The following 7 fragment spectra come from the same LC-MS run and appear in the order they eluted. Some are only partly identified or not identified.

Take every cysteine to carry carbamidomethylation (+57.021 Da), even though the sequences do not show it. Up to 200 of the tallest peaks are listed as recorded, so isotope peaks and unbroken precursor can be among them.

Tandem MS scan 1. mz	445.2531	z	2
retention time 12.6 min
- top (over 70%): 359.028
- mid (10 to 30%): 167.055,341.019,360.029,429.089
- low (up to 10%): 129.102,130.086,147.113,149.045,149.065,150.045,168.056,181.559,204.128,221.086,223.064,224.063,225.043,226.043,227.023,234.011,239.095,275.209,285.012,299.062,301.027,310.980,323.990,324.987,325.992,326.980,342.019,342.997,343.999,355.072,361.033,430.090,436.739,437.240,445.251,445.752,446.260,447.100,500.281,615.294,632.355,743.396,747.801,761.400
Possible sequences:
  KEELDKK - 60%
  another sequence or form - 40%
Precursor neutral mass: 888.492 Da
Interpreted peaks: 129.102: y1-H2O | 130.086: y1-NH3 | 147.113: y1 | 275.209: y2 | 436.739: precursor-NH3²⁺ | 437.240: precursor-NH3²⁺ iso1 | 445.251: precursor²⁺ | 445.752: precursor²⁺ iso1 | 500.281: b4 | 615.294: b5 | 632.355: y5 | 743.396: b6 | 761.400: y6

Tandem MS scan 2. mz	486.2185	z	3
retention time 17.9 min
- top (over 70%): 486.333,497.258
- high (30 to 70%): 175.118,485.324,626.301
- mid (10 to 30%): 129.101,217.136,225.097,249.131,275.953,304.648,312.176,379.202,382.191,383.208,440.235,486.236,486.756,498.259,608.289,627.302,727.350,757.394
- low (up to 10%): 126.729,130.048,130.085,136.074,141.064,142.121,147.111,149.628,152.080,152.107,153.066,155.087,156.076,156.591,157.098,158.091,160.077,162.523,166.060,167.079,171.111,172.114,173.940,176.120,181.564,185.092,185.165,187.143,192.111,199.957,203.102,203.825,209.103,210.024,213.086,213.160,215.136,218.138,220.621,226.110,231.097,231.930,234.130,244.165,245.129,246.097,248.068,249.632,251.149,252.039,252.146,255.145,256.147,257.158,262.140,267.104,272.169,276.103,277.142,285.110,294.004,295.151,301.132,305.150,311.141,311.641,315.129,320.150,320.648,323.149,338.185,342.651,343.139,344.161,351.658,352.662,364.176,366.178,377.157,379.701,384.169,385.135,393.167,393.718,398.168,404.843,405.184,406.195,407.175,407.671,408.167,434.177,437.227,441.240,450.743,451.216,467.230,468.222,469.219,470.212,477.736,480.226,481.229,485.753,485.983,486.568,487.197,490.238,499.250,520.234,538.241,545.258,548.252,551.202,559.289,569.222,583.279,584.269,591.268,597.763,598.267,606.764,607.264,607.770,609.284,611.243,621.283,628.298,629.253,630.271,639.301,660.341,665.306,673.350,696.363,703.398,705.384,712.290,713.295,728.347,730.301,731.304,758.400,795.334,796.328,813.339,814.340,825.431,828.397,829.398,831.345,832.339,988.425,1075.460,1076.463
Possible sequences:
  MLHACTSEGSAHR - 90%
Modifications: only the fixed ones | Taxon: Homo sapiens | Precursor neutral mass: 1455.634 Da
Interpreted peaks: 156.591: y2²⁺ | 158.091: y1-NH3 | 175.118: y1 | 176.120: y1 iso1 | 192.111: y3²⁺ | 217.136: a2 | 218.138: a2 iso1 | 245.129: b2 | 295.151: y2-NH3 | 312.176: y2 | 320.150: y6-NH3²⁺ | 364.176: b3-H2O | 382.191: b3 | 383.208: y3 | 404.843: y11³⁺ | 538.241: y10²⁺ | 597.763: y11-H2O²⁺ | 598.267: y11-H2O²⁺ iso1 | 606.764: y11²⁺ | 607.264: y11²⁺ iso1 | 607.770: y11²⁺ iso2 | 1075.460: y10 | 1076.463: y10 iso1

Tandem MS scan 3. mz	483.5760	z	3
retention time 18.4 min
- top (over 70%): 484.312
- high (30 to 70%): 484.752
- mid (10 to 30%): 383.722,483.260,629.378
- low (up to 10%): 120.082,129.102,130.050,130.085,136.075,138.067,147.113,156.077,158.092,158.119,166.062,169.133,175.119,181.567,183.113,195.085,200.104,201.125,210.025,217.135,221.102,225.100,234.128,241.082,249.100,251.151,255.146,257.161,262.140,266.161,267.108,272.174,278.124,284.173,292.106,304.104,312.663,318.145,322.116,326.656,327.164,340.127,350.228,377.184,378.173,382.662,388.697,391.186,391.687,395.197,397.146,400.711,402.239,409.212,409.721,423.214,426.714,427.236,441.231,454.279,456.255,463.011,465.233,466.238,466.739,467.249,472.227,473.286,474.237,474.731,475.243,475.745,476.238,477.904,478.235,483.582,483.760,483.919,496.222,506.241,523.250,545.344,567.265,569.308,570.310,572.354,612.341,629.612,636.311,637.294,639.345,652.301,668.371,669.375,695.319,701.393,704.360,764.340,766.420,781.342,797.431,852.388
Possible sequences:
  KEHQEEVDGLHK - 90%
Modifications: none | Taxon: Homo sapiens | Precursor neutral mass: 1447.706 Da
Interpreted peaks: 129.102: y1-H2O | 130.085: y1-NH3 | 147.113: y1 | 266.161: y2-H2O | 284.173: y2 | 318.145: b5-NH3²⁺ | 326.656: b5²⁺ | 378.173: b3-NH3 | 382.662: b6-NH3²⁺ | 395.197: b3 | 454.279: y4 | 477.904: precursor-NH3³⁺ | 478.235: precursor-NH3³⁺ iso1 | 506.241: b4-NH3 | 569.308: y5 | 570.310: y5 iso1 | 652.301: b5 | 668.371: y6 | 669.375: y6 iso1 | 781.342: b6

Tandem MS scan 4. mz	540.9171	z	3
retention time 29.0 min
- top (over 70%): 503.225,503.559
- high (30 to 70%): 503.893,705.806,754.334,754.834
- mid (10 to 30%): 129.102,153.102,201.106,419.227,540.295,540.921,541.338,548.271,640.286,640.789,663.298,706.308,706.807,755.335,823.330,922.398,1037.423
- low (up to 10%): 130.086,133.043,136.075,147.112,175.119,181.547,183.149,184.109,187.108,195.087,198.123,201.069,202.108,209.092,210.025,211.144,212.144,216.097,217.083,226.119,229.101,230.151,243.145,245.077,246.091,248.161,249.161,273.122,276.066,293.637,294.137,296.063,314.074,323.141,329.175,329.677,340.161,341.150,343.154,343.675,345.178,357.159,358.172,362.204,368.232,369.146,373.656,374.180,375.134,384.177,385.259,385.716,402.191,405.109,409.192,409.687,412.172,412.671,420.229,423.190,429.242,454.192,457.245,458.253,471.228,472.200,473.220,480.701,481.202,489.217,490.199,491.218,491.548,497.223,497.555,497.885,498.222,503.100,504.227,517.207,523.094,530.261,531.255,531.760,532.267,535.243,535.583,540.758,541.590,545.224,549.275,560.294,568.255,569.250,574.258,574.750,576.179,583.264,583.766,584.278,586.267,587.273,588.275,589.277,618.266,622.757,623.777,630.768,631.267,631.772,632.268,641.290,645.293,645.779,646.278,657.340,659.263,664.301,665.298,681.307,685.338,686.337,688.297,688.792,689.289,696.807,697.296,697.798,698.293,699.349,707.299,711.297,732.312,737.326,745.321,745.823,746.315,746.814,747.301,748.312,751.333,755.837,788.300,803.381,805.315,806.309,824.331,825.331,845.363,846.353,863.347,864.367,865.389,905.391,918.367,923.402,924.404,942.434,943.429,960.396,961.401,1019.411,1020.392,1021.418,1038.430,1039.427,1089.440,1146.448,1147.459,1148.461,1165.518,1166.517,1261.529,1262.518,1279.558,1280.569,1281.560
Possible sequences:
  LPMNKDVCDEGNTK - 99%
Modifications: only the fixed ones | Taxon: Bos taurus | Precursor neutral mass: 1619.729 Da
Interpreted peaks: 129.102: y1-H2O | 130.086: y1-NH3 | 133.043: imm. C(cam) | 147.112: y1 | 183.149: a2 | 201.106: int(PM-CO) | 202.108: int(PM-CO) iso1 | 211.144: b2 | 216.097: int(NT) | 217.083: int(DE-CO) | 229.101: int(PM) | 230.151: y2-H2O | 243.145: int(NK) | 245.077: int(DE) | 246.091: int(MN) | 248.161: y2 | 273.122: int(GNT) | 276.066: int(CD) | 345.178: y3-NH3 | 358.172: int(NKD) | 362.204: y3 | 375.134: int(DVC) | 405.109: int(CDE) | 412.172: y7²⁺ | 412.671: y7²⁺ iso1 | 419.227: y4 | 420.229: y4 iso1 | 457.245: int(NKDV) | 489.217: int(MNKD) | 503.225: y13³⁺ | 503.559: y13³⁺ iso1 | 503.893: y13³⁺ iso2 | 504.227: y13³⁺ iso3 | 530.261: y5-H2O | 535.243: precursor-NH3³⁺ | 540.921: precursor³⁺ | 548.271: y5 | 549.275: y5 iso1 | 574.258: y10-H2O²⁺ | 574.750: y10-NH3²⁺ | 583.264: y10²⁺ | 583.766: y10²⁺ iso1 | 586.267: int(PMNKD) | 587.273: int(PMNKD) iso1 | 631.772: y11-NH3²⁺ | 640.286: y11²⁺ | 640.789: y11²⁺ iso1 | 641.290: y11²⁺ iso2 | 645.293: y6-H2O | 646.278: y6-NH3 | 663.298: y6 | 664.301: y6 iso1 | 665.298: y6 iso2 | 685.338: int(PMNKDV) | 686.337: int(PMNKDV) iso1 | 696.807: y12-H2O²⁺ | 697.296: y12-NH3²⁺ | 697.798: y12-NH3²⁺ iso1 | 698.293: y12-NH3²⁺ iso2 | 699.349: b6 | 705.806: y12²⁺ | 706.308: y12²⁺ iso1 | 706.807: y12²⁺ iso2 | 745.321: y13-H2O²⁺ | 745.823: y13-NH3²⁺ | 754.334: y13²⁺ | 754.834: y13²⁺ iso1 | 755.335: y13²⁺ iso2 | 755.837: y13²⁺ iso3 | 805.315: y7-H2O | 806.309: y7-NH3 | 823.330: y7 | 824.331: y7 iso1 | 825.331: y7 iso2 | 922.398: y8 | 923.402: y8 iso1 | 924.404: y8 iso2 | 1019.411: y9-H2O | 1020.392: y9-NH3 | 1037.423: y9 | 1038.430: y9 iso1 | 1039.427: y9 iso2 | 1165.518: y10 | 1166.517: y10 iso1 | 1279.558: y11 | 1280.569: y11 iso1

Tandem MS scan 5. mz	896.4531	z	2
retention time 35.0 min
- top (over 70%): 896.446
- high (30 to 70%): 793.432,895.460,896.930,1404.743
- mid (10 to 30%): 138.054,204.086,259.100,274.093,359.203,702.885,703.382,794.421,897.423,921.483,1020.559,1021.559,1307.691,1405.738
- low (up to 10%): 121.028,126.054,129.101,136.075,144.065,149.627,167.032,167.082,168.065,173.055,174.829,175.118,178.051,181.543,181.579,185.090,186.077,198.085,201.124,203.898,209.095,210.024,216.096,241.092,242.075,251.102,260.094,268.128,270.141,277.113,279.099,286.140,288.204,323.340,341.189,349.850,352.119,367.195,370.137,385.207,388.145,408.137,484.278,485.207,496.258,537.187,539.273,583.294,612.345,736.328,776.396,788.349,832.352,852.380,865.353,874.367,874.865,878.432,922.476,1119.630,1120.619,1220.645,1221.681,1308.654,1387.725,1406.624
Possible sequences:
  GDSQPSTVVQPLSHPSR - 99%
Modifications: none | Taxon: Homo sapiens | Precursor neutral mass: 1790.892 Da
Interpreted peaks: 167.082: int(PS-H2O) | 173.055: b2 | 175.118: y1 | 185.090: int(PS) | 198.085: int(SQ-H2O) | 201.124: int(TV) | 216.096: int(SQ) | 242.075: b3-H2O | 268.128: int(PST-H2O) | 286.140: int(PST) | 341.189: y3-H2O | 359.203: y3 | 370.137: b4-H2O | 385.207: int(PSTV) | 388.145: b4 | 484.278: int(PSTVV) | 485.207: b5 | 496.258: y4 | 583.294: y5 | 702.885: y13²⁺ | 703.382: y13²⁺ iso1 | 776.396: y7-NH3 | 793.432: y7 | 896.446: precursor²⁺ | 921.483: y8 | 1020.559: y9 | 1021.559: y9 iso1 | 1119.630: y10 | 1307.691: y12 | 1387.725: y13-NH3 | 1404.743: y13 | 1405.738: y13 iso1

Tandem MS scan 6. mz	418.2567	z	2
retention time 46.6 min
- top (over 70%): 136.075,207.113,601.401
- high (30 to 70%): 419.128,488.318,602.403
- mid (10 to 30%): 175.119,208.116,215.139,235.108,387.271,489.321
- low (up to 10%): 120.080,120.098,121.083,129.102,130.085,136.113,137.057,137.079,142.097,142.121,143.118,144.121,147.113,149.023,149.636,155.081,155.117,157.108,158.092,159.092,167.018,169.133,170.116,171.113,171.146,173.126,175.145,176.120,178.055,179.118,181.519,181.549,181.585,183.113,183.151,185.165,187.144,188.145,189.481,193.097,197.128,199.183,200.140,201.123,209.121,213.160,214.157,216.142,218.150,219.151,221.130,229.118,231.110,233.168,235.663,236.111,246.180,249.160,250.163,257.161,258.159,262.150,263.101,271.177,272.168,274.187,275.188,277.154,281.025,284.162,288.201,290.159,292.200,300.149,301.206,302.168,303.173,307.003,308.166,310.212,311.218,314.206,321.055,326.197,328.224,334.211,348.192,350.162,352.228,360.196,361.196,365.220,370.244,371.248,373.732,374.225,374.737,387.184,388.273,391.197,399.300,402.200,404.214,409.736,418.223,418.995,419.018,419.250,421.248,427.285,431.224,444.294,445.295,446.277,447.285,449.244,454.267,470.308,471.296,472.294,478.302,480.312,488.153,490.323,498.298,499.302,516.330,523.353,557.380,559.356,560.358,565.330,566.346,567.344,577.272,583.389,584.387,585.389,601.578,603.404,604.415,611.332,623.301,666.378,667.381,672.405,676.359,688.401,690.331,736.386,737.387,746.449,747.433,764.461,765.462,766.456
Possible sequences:
  AYLTLVR - 99%
Modifications: none | Taxon: Homo sapiens | Precursor neutral mass: 834.499 Da
Interpreted peaks: 136.075: imm. Y | 137.079: imm. Y iso1 | 157.108: y1-H2O | 158.092: y1-NH3 | 175.119: y1 | 176.120: y1 iso1 | 185.165: int(LV-CO) | 187.144: int(LT-CO) | 188.145: int(LT-CO) iso1 | 197.128: int(LT-H2O) | 207.113: a2 | 208.116: a2 iso1 | 209.121: a2 iso2 | 213.160: int(LV) | 215.139: int(LT) | 216.142: int(LT) iso1 | 235.108: b2 | 236.111: b2 iso1 | 249.160: int(YL-CO) | 250.163: int(YL-CO) iso1 | 257.161: y2-NH3 | 274.187: y2 | 275.188: y2 iso1 | 277.154: int(YL) | 292.200: y5-H2O²⁺ | 301.206: y5²⁺ | 310.212: int(LTL-H2O) | 311.218: int(LTL-H2O) iso1 | 314.206: int(TLV) | 328.224: int(LTL) | 348.192: b3 | 370.244: y3-NH3 | 371.248: y3-NH3 iso1 | 373.732: y6-H2O²⁺ | 374.225: y6-NH3²⁺ | 387.271: y3 | 388.273: y3 iso1 | 431.224: b4-H2O | 449.244: b4 | 470.308: y4-H2O | 471.296: y4-NH3 | 472.294: y4-NH3 iso1 | 488.318: y4 | 489.321: y4 iso1 | 490.323: y4 iso2 | 583.389: y5-H2O | 584.387: y5-H2O iso1 | 585.389: y5-H2O iso2 | 601.401: y5 | 602.403: y5 iso1 | 603.404: y5 iso2 | 746.449: y6-H2O | 747.433: y6-NH3 | 764.461: y6 | 765.462: y6 iso1

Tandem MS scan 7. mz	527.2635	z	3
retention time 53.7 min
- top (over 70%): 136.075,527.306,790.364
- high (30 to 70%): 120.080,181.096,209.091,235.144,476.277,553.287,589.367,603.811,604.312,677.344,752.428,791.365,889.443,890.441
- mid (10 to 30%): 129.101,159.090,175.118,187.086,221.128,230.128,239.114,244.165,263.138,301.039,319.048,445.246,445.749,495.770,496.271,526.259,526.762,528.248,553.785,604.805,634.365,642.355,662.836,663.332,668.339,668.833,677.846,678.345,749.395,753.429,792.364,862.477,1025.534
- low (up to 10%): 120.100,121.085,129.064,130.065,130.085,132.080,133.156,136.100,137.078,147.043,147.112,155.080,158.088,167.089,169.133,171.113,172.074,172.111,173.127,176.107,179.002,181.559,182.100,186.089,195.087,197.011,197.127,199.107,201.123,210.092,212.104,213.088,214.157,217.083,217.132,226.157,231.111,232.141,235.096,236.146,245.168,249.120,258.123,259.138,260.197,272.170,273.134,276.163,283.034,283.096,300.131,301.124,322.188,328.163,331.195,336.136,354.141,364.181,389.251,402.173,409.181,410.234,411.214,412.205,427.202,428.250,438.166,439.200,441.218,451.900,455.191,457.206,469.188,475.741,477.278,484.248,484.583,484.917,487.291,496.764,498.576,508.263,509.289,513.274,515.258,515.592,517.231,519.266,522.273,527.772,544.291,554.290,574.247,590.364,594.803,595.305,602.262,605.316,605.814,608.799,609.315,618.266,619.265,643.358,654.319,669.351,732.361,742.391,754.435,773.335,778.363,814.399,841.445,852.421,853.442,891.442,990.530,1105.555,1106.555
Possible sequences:
  EPFTDTHYLSLTR - 99%
Modifications: none | Taxon: Homo sapiens | Precursor neutral mass: 1578.769 Da
Interpreted peaks: 120.080: imm. F | 121.085: imm. F iso1 | 136.075: imm. Y | 137.078: imm. Y iso1 | 173.127: int(LS-CO) | 175.118: y1 | 199.107: a2 | 201.123: int(LS) | 209.091: b2-H2O | 217.083: int(TD) | 221.128: int(FT-CO) | 230.128: y4-NH3²⁺ | 231.111: int(FT-H2O) | 239.114: int(TH) | 249.120: int(FT) | 259.138: y2-NH3 | 276.163: y2 | 354.141: int(DTH) | 389.251: y3 | 402.173: int(THY) | 445.246: y7²⁺ | 445.749: y7²⁺ iso1 | 451.900: y11³⁺ | 457.206: b4-H2O | 476.277: y4 | 477.278: y4 iso1 | 484.248: y12³⁺ | 484.583: y12³⁺ iso1 | 484.917: y12³⁺ iso2 | 495.770: y8²⁺ | 496.271: y8²⁺ iso1 | 515.258: int(THYL) | 553.287: y9²⁺ | 553.785: y9²⁺ iso1 | 554.290: y9²⁺ iso2 | 589.367: y5 | 594.803: y10-H2O²⁺ | 595.305: y10-H2O²⁺ iso1 | 603.811: y10²⁺ | 604.312: y10²⁺ iso1 | 668.339: y11-H2O²⁺ | 677.344: y11²⁺ | 677.846: y11²⁺ iso1 | 678.345: y11²⁺ iso2 | 752.428: y6 | 753.429: y6 iso1 | 754.435: y6 iso2 | 990.530: y8 | 1105.555: y9 | 1106.555: y9 iso1

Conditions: The sample was sourced from Homo sapiens. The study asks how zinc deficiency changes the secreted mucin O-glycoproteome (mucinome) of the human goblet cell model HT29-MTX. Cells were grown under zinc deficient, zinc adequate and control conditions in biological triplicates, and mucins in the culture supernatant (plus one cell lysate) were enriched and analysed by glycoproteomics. Proteins were subjected to digestion with trypsin. The instrument in this experiment was Orbitrap Eclipse; ions were fragmented by HCD.